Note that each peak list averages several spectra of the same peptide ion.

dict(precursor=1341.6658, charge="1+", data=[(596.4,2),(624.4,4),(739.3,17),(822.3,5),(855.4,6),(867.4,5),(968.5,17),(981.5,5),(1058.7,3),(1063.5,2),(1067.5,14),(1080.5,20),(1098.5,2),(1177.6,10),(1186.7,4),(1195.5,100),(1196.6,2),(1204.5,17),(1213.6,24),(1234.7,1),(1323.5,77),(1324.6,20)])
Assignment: HHVLHDQNVDK
Confidence in the match: confident, 99%
Lower-ranked matches: none close
Modified residues: none
Elemental formula: C57H88N20O18
Theoretical neutral mass: 1340.6585 Da
Explained intensity: 83%
Bonds covered: 10 of 10
Protein match: 2-oxoglutarate dehydrogenase complex component E1 (Ogdh, Q5XI78)
Location: 687-697
Taxon: Rattus norvegicus
Interpreted peaks:
mz,ion
624.4,b5
739.3,b6
855.4,y7
867.4,b7
968.5,y8
981.5,b8
1063.5,b9-NH3
1067.5,y9
1080.5,b9
1177.6,b10-H2O
1195.5,b10
1196.6,b10 M+1
1204.5,y10
1323.5,p-H2O

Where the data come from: Organism of origin: Rattus norvegicus. Acquired with CID fragmentation. Expect fragment mass errors of up to 0.5 m/z.